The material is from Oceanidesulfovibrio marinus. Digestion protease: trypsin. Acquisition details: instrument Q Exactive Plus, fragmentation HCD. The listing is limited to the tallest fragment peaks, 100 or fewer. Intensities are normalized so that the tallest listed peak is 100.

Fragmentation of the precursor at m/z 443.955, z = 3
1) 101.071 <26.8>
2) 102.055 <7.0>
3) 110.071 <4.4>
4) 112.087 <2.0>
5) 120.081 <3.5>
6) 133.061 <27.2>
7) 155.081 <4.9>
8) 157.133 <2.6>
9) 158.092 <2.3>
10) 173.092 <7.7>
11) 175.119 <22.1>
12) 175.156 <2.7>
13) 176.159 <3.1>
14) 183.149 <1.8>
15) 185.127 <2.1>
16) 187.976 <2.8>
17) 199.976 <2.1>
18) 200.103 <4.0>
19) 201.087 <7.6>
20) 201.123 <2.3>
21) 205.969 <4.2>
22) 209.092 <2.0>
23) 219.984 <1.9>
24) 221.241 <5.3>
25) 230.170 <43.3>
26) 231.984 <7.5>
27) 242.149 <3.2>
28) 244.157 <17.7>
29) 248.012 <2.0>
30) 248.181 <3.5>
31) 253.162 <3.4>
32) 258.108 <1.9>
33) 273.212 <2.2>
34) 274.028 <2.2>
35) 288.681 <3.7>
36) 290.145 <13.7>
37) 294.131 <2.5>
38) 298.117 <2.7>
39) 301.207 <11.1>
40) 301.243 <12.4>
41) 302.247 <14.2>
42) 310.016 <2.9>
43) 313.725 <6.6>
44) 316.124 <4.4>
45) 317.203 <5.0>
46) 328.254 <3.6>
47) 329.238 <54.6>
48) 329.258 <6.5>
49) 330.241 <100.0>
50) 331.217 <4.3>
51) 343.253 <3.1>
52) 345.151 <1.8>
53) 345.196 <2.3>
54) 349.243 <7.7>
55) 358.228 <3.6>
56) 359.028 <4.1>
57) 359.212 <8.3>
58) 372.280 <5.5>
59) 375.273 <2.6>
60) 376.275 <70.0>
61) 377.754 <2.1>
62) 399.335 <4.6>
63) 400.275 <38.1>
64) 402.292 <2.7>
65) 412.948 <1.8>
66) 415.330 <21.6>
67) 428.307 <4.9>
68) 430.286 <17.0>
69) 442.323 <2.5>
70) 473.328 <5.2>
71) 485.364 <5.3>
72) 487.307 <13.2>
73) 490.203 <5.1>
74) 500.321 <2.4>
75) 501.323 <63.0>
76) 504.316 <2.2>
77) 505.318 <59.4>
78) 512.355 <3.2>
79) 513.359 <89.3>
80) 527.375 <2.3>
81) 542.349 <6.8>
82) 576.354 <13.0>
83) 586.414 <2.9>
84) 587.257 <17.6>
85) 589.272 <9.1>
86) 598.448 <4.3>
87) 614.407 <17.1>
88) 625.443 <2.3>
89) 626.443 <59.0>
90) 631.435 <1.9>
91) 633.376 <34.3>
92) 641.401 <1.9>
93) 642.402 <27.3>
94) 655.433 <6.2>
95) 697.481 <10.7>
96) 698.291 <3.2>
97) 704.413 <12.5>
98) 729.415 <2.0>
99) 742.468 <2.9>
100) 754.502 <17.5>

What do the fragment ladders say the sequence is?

A precursor at m/z 443.955 with charge 3+ means a neutral mass of 1328.843 Da.

For the y series, read from the C-terminus and start from water plus a proton (19.018):
y1 376.275: +357.257 = K(+229.16)
y2 505.318: +129.043 = E
y3 576.354: +71.036 = A
y4 633.376: +57.022 = G
y5 704.413: +71.037 = A
Difference between MH+ and the last y ion: 625.44 = an unread stretch

We read the b series from the N-terminus, starting from a proton (1.007):
b1 301.207: +300.200 = A with the terminal +229.16
b2 400.275: +99.068 = V
b3 513.359: +113.084 = L/I
b4 626.443: +113.084 = L/I
b5 697.481: +71.038 = A
b6 754.502: +57.021 = G
What remains between the final b ion and the whole peptide (MH+, less water)? 557.34 = an unread stretch

The peptide that matches is [+229.1629]-AVLLAGAEK[+229.1629], with a calculated mass of 1328.843 Da. Note that the steps do not separate L from I.

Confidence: 99%
Explained peaks:
102.055  imm E
200.103  AGA internal
230.170  intact tag
242.149  LAG internal
244.157  y2-H2O++
253.162  y2++
258.108  GAE internal
273.212  a1
288.681  y3++
301.207  b1
372.280  a2
376.275  y1
400.275  b2
485.364  a3
487.307  y2-H2O
505.318  y2
513.359  b3
576.354  y3
598.448  a4
626.443  b4
633.376  y4
697.481  b5
704.413  y5
754.502  b6